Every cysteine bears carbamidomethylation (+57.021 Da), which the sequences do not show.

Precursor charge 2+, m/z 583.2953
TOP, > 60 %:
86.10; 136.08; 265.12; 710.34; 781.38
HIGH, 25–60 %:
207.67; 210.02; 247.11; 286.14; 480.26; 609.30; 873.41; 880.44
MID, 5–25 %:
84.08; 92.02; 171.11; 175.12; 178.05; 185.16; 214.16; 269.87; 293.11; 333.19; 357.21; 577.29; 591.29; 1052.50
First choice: LGDVGFTEATR (confident, 99%)
Calculated mass: 1164.5775 Da; Mass error: -1.2 ppm; Intensity explained: 31%; Cleavages seen: 6 of 10; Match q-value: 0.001; Source protein: SARP family transcriptional regulator (RAM_00135, A0A9R0NQ20); Order not shown by the fragments: G5-F6, T7-T10
Assigned peaks: imm. L/I 86.10; b2 171.11; y1 175.12; b3 286.14; y5 577.29; y7 781.38; y8 880.44; y10 1052.50
Likely co-fragmented peptide: EYYTEFGTR/2 at m/z 583.26, with b2 293.11; y3 333.19; y4 480.26; y5 609.30; y6 710.34; y7 873.41

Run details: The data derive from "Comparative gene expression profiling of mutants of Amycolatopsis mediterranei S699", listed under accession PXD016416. The sample originates from Amycolatopsis mediterranei S699. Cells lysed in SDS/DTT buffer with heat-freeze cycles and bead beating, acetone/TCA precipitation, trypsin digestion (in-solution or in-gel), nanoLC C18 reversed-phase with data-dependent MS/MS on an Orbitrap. Recorded for this sample: material: cells. Digestion protease: trypsin. For these measurements the instrument was Q Exactive.